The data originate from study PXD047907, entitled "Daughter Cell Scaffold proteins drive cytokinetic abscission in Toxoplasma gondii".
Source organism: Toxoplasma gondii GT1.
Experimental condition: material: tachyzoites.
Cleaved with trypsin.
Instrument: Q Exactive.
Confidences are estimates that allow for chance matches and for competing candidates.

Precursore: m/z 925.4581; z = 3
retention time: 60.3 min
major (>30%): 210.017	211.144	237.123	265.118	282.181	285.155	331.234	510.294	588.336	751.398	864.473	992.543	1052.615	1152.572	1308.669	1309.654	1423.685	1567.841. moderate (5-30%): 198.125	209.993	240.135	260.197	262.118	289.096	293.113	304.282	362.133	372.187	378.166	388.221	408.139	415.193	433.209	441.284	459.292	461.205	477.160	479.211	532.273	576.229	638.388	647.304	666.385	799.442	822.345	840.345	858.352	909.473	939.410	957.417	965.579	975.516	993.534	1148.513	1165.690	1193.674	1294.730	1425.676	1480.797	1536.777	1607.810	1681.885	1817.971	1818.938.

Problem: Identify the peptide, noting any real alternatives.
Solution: TYVDYESVPLALDGVC(cam)QLYEQALK
Reliability: firm, 99%

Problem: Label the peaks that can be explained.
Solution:
1152.57	y9
237.12	a2
751.40	y6
265.12	b2
282.18	int(PLA)
864.47	y7
510.29	int(PLALD)
1423.69	y12
588.34	y5
1308.67	y11
992.54	y8
331.23	y3
211.14	int(PL)
459.29	y4
939.41	b8-H2O
260.20	y2
909.47	y16^2+
840.35	b7-H2O
289.10	int(C(cam)Q)
378.17	int(YVD)
1536.78	y13
975.52	y8-NH3
461.21	b4-H2O
408.14	int(DYE)
957.42	b8
293.11	int(YE)
479.21	b4
993.53	y18-H2O^2+
441.28	y4-H2O
1607.81	y14
858.35	b7

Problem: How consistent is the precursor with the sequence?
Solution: Calculated m/z 925.4580 implies an error of +0.2 ppm.

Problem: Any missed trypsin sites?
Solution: Zero.